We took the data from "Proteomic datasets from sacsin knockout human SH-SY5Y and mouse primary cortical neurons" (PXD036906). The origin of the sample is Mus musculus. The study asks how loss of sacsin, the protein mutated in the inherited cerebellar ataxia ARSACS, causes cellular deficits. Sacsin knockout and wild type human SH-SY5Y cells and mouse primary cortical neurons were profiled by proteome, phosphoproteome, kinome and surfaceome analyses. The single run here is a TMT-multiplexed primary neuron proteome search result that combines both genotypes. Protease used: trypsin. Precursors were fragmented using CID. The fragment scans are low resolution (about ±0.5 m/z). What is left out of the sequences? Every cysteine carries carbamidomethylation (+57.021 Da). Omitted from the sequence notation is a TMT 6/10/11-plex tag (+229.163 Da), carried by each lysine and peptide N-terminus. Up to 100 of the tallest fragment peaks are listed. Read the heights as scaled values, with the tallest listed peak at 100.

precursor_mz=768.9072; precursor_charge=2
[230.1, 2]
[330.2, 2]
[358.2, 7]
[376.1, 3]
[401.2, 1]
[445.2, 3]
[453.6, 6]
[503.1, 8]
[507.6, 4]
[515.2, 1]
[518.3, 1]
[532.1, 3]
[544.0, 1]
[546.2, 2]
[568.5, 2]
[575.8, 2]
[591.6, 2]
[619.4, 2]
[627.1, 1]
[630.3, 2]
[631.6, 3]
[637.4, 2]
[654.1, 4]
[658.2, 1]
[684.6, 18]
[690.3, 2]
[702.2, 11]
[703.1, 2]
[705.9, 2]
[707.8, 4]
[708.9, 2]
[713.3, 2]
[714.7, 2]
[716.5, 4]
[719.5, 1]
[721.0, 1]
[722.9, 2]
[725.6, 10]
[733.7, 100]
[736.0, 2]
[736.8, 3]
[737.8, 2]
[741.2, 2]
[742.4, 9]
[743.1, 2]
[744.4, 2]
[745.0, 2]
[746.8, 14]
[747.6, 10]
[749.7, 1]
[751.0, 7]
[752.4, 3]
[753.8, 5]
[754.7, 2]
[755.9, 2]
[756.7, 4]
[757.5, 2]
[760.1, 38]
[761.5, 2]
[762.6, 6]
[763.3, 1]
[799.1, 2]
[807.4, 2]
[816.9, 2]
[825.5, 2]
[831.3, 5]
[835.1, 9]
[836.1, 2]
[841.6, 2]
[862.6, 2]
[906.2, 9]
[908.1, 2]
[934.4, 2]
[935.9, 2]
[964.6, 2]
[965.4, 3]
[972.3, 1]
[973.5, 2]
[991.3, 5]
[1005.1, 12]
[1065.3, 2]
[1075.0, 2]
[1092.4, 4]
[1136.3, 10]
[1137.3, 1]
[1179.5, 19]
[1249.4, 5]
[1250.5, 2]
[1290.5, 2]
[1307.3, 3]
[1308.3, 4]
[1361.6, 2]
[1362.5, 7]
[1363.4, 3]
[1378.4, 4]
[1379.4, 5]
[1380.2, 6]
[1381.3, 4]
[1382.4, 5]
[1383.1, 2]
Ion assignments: 532.1 [y4]; 702.2 [y6]; 831.3 [y7]; 991.3 [y8]; 1092.4 [y9]; 1179.5 [y10]; 445.2 [b2]; 546.2 [b3]; 835.1 [b5]; 906.2 [b6]; 1005.1 [b7]; 1136.3 [b8]; 1249.4 [b9]; 1362.5 [b10]; 760.1 [parent-H2O 2+]; 703.1 [y6 isotope]; 836.1 [b5 isotope]; 1137.3 [b8 isotope]; 1250.5 [b9 isotope]; 1363.4 [b10 isotope]
Leading candidate: QSTCEAVMILR 99%
Modifications: only the fixed ones | Error: -0.3 ppm | Intensity explained: 30% | Bond coverage: 10 of 10 | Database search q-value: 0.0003 | Precursor neutral mass: 1535.800 Da